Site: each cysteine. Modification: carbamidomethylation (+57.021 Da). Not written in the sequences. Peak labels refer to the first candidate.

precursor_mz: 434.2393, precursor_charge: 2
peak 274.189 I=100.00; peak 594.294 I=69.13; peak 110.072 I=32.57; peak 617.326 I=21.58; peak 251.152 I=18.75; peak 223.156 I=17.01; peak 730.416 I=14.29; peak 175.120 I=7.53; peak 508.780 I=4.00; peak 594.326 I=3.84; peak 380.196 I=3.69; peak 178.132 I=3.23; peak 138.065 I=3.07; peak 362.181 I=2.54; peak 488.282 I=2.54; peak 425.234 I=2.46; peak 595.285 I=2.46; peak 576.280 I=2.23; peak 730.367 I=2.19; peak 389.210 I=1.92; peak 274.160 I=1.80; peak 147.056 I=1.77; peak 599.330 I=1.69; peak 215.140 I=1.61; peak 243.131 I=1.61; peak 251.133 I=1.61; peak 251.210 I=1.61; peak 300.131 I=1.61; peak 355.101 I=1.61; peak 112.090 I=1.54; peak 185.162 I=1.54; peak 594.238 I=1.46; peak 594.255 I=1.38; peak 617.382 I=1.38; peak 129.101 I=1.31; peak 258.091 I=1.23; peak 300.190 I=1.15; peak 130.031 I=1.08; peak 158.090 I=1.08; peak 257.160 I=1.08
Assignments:
y1	175.120
y2	274.189
y3	389.210
y4	488.282
y5	617.326
y6	730.416
b2	251.152
b3	380.196
b5	594.294
y1-NH3	158.090
y2-NH3	257.160
b3-H2O	362.181
b5-H2O	576.280
a2	223.156
prec-H2O(2+)	425.234
immonium H	110.072
Proposed sequence: HLEVDVR
Posterior probability: 99%
Other candidates: nothing close
Modifications: none
Formula: C37H62N12O12
Error: +3.5 ppm
Backbone bonds with an ion: 6 of 6
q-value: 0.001
Measured neutral mass: 866.464 Da
Order not shown by the fragments: none

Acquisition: The sample was digested using trypsin. Fragment ions were generated by HCD.